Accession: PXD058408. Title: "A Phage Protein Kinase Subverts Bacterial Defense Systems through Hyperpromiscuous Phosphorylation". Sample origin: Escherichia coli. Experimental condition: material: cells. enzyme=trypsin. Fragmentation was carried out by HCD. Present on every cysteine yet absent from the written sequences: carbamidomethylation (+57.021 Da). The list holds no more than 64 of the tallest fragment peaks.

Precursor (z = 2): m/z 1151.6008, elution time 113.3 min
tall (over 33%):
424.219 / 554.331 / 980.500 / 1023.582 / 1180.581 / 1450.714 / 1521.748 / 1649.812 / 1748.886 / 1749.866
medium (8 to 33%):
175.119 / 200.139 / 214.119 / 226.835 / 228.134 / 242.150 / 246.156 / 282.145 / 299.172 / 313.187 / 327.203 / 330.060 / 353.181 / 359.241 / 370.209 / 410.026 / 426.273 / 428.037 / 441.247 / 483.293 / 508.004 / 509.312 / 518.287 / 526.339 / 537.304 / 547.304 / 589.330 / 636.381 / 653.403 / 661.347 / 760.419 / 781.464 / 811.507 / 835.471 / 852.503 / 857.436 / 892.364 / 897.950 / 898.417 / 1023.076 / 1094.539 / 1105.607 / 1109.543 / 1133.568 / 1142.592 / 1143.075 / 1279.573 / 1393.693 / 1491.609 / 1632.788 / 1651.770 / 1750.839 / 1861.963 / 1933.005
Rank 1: QVAAALVQAGNVAEGYVNGMLAR - near certain
Molecular formula: C99H164N30O31S; Calculated mass: 2301.1899 Da; Precursor mass error: -1.3 ppm; Backbone bonds with an ion: 18 of 22; Protein's organism: Escherichia coli; Neutral mass: 2301.187 Da; Stretches of unproven order: Q1-V2, N11-V12, G15-Y16, G19-M20
Fragment annotation: 175.12 is y1, 246.16 is y2, 359.24 is y3, 547.30 is y5, 661.35 is y6, 760.42 is y7, 980.50 is y9, 1109.54 is y10, 1180.58 is y11, 1393.69 is y13, 1450.71 is y14, 1521.75 is y15, 1649.81 is y16, 1748.89 is y17, 1861.96 is y18, 1933.01 is y19, 228.13 is b2, 299.17 is b3, 370.21 is b4, 441.25 is b5, 554.33 is b6, 653.40 is b7, 781.46 is b8, 852.50 is b9, 1632.79 is y16-17, 282.15 is b3-17, 353.18 is b4-17, 424.22 is b5-17, 537.30 is b6-17, 835.47 is b9-17, 1105.61 is b12-17, 200.14 is a2, 526.34 is a6, 1142.59 is p-18^2+, 214.12 is internal-NV, 242.15 is internal-VAA, 313.19 is internal-VAAA, 327.20 is internal-AAAL